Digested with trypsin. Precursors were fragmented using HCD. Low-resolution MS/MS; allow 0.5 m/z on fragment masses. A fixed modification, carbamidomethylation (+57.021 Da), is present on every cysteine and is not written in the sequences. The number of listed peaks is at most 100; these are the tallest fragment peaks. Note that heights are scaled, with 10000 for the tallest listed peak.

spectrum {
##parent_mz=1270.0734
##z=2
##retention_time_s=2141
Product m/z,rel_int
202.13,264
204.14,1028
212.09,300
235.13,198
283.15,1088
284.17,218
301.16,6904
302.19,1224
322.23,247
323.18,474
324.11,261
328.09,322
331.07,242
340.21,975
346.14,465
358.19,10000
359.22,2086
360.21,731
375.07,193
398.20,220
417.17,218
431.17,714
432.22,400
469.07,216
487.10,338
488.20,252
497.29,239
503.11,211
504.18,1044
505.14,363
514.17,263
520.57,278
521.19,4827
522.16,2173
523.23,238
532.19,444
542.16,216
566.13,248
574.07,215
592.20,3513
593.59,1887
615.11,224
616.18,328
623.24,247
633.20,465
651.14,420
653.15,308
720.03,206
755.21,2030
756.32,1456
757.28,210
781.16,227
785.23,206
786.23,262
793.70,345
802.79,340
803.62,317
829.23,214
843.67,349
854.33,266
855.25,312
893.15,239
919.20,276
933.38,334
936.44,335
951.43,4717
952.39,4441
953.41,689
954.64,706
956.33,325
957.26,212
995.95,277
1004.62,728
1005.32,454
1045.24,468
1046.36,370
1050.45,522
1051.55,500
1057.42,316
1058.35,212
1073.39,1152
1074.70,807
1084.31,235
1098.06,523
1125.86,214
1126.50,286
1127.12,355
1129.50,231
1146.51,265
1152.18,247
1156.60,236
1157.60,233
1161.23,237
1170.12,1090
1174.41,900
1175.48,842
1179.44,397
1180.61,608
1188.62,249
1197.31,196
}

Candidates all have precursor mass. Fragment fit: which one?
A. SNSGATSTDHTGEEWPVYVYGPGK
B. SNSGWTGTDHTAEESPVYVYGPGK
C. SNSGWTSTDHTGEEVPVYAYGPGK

The answer is C. Matches among the b and y ions: 12 for A, 13 for B and 25 for C.

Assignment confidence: 99%
Fragment ions: b2 (202.13); y2 (204.14); y3-H2O (283.15); y3 (301.16); b4-H2O (328.09); y4-H2O (340.21); b4 (346.14); y4 (358.19); y4 isotope (359.22); a5 or y5-NH3 (504.18); b5-H2O (514.17); y5 (521.19); y5 isotope (522.16); b5 (532.19); y6 (592.20); b6-H2O (615.11); b6-NH3 (616.18); b6 (633.20); y7 (755.21); y8 (854.33); b9-NH3 (919.20); b9 (936.44); y9 (951.43); y10 (1050.45); b10 (1073.39); a11 (1146.51); b11 (1174.41); b11 isotope (1175.48)